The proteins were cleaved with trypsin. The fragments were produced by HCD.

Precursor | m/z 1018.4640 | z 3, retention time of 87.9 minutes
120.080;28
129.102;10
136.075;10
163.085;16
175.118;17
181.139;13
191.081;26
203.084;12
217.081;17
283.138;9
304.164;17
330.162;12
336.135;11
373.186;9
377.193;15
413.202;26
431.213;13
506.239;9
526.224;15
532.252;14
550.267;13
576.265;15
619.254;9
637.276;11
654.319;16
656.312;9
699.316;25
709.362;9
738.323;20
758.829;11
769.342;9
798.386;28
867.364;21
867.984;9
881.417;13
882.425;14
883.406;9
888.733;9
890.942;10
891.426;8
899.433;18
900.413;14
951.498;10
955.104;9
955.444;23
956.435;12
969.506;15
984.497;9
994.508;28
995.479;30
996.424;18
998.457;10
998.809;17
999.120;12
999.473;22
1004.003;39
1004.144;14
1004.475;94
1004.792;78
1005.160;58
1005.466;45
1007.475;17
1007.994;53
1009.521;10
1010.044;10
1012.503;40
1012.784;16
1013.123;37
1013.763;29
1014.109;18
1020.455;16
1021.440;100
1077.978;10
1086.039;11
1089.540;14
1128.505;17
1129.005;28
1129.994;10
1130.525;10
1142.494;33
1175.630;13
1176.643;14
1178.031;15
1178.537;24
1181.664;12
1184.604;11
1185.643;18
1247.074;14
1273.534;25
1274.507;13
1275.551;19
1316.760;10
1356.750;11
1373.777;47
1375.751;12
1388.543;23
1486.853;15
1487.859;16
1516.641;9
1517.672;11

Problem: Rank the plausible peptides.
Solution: (+43.01)-FLSNGHVTIPGQQDKDMFQETMEAMR
Confidence in the match: near certain

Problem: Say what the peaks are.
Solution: y17(2+) = 1021.440 | b9 = 1012.503 | parent-17(3+) isotope = 1013.123 | y9 = 1142.494 | b9-17 = 995.479 | y19(2+) isotope = 1129.005 | imm(F) = 120.080 | b9-18 = 994.508 | b7 = 798.386 | b1 = 191.081 | b6 = 699.316 | y10 = 1273.534 | y20(2+) isotope = 1178.537 | y25(3+) isotope = 955.444 | y11 = 1388.543 | y7 = 867.364 | y6 = 738.323 | b8 = 899.433 | y1 = 175.118 | b2 = 304.164 | y19(2+) = 1128.505 | parent-17(3+) = 1012.784 | a1 = 163.085 | PGQQDK internal = 654.319 | PGQQD internal = 526.224 | y3 = 377.193 | y20(2+) = 1178.031 | b16-17(2+) = 882.425 | b8-18 = 881.417 | b17(2+) = 956.435 | y5 = 637.276 | y12(2+) = 758.829 | y18(2+) = 1077.978 | b16(2+) = 890.942 | y4 = 506.239 | b3-18 = 373.186 | y12 = 1516.641 | PGQ internal = 283.138 | y25(3+) = 955.104